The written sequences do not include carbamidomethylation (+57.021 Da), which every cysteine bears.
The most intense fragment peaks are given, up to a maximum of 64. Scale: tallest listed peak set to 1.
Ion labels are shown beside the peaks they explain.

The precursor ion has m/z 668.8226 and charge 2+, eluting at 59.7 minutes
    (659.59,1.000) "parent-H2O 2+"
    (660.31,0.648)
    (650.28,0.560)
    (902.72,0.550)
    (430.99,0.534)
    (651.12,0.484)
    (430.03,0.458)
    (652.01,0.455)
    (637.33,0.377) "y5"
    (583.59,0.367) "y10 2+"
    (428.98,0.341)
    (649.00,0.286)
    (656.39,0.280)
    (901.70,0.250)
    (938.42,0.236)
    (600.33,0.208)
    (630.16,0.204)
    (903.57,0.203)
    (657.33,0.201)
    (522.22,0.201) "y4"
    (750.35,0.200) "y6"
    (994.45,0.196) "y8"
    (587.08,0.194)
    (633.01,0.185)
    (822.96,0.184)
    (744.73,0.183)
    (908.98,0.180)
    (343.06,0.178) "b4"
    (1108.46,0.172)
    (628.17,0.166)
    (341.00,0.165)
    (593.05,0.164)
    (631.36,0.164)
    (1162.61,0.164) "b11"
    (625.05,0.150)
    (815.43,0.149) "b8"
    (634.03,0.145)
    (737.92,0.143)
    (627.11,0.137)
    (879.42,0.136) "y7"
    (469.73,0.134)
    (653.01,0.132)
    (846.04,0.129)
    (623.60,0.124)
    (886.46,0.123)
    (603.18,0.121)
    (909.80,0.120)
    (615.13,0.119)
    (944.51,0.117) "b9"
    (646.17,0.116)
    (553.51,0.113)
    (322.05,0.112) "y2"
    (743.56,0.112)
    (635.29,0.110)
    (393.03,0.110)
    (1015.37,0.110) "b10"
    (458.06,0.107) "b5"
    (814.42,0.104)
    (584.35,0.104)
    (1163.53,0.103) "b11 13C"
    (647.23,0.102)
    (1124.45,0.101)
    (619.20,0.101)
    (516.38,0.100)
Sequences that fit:
1. GLTADEIDEAFR	99%
PTMs: none; Elemental formula: C57H89N15O22; Bonds covered: 9 of 11; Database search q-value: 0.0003; Residues the ladder does not order: G1-L2, T3-A4

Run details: The protein sample was treated with trypsin for digestion. Precursor fragmentation: CID. Fragments were measured at unit resolution, so match them within 0.5 m/z.